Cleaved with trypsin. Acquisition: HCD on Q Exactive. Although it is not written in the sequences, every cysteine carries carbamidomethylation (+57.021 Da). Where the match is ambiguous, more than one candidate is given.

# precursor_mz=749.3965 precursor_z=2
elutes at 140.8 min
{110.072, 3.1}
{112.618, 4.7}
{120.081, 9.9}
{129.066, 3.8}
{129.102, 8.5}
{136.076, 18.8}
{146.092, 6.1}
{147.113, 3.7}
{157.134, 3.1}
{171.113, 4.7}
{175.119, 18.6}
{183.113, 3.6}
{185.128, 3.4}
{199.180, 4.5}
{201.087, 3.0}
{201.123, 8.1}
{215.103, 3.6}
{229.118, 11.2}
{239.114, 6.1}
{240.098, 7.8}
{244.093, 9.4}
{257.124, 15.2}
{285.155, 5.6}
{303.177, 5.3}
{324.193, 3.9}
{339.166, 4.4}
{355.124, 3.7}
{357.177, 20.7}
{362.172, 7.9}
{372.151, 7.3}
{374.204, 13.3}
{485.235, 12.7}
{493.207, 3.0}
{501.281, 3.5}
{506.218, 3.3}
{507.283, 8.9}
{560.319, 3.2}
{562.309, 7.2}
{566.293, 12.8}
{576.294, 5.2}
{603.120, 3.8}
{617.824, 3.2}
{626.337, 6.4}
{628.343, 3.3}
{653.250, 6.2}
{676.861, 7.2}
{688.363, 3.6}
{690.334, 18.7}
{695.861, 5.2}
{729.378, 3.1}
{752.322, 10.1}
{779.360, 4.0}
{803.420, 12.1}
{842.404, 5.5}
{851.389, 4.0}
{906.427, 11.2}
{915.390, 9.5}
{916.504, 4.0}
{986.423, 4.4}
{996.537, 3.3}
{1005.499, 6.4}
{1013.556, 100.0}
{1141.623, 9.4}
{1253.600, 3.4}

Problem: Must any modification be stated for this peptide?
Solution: No.

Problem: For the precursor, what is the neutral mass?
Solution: Subtract 1.00728 from the m/z and multiply the result by 2: 1496.778 Da.

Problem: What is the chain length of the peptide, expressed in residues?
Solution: 12 residues in total.

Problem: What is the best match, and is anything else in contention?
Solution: LDQQPLLNCLQR
Match probability: 99%

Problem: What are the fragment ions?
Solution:
  175.119 y1
  303.177 y2
  576.294 y4
  690.334 y5
  803.420 y6
  916.504 y7
  1013.556 y8
  507.283 y8^2
  1141.623 y9
  229.118 b2
  357.177 b3
  485.235 b4
  996.537 y8-17
  339.166 b3-18
  201.123 a2
  244.093 internal-DQ
  257.124 internal-QQ
  372.151 internal-DQQ

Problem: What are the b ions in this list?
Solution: b2, b3 and b4.